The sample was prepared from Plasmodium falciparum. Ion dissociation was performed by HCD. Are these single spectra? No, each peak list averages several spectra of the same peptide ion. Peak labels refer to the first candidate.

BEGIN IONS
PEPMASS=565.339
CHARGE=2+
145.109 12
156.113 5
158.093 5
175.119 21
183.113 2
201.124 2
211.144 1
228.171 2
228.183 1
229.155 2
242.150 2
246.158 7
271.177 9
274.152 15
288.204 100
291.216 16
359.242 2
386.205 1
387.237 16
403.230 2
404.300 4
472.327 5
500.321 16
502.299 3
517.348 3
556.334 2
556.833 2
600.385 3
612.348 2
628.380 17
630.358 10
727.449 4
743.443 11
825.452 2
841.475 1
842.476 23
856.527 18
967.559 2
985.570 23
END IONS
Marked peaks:
* 175.119 = y1 +R
* 288.204 = y2 +L
* 403.230 = y3 +D
* 502.299 = y4 +V
* 630.358 = y5 +Q
* 743.443 = y6 +L
* 856.527 = y7 +L
* 274.152 = b1 +[iTRAQ4plex]-E
* 387.237 = b2 +L
* 500.321 = b3 +L
* 628.380 = b4 +Q
* 727.449 = b5 +V
* 842.476 = b6 +D
* 158.093 = y1-NH3
* 271.177 = y2-NH3
* 386.205 = y3-NH3
* 612.348 = y5-H2O
* 825.452 = b6-NH3
* 246.158 = a1
* 359.242 = a2
* 472.327 = a3
* 600.385 = a4
* 556.334 = precursor-H2O²⁺
* 242.150 = int(LQ)
* 145.109 = tag ion
* 556.833 = precursor-H2O²⁺ M+1
Ranking: {"[iTRAQ4plex]-ELLQVDLR": 0.99}
Modifications: an iTRAQ 4-plex tag on the N-terminus; Monoisotopic mass: 1128.6625 Da; Order taken from the database: none